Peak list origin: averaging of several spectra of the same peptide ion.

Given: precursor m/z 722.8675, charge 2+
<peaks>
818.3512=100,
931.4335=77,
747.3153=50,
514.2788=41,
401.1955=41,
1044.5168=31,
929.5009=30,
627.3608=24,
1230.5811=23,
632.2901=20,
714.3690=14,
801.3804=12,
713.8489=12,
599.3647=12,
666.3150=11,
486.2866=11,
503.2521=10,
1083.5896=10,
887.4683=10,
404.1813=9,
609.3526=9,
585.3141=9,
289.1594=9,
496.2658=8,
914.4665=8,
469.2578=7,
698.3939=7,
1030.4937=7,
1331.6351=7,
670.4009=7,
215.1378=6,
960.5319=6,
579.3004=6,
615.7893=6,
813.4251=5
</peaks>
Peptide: ITGELLADEVDNR
Chance of being right: 99%
Modified residues: none
Share of listed intensity explained: 82%
Backbone bonds with an ion: 10 of 12
Peak assignments:
<peaks>
818.3512=100 (y7),
931.4335=77 (y8),
747.3153=50 (y6),
514.2788=41 (b5),
401.1955=41 (b4),
1044.5168=31 (y9),
929.5009=30 (unassigned),
627.3608=24 (b6),
1230.5811=23 (y11),
632.2901=20 (y5),
714.3690=14 (unassigned),
801.3804=12 (unassigned),
713.8489=12 (precursor-H2O^2+),
599.3647=12 (a6),
666.3150=11 (y12^2+),
486.2866=11 (a5),
503.2521=10 (y4),
1083.5896=10 (unassigned),
887.4683=10 (unassigned),
404.1813=9 (y3),
609.3526=9 (b6-H2O),
585.3141=9 (unassigned),
289.1594=9 (y2),
496.2658=8 (b5-H2O),
914.4665=8 (unassigned),
469.2578=7 (unassigned),
698.3939=7 (b7),
1030.4937=7 (unassigned),
1331.6351=7 (y12),
670.4009=7 (a7),
215.1378=6 (b2),
960.5319=6 (unassigned),
579.3004=6 (unassigned),
615.7893=6 (y11^2+),
813.4251=5 (b8)
</peaks>

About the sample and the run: Taxonomy: Zea mays. Which fragmentation method? CID.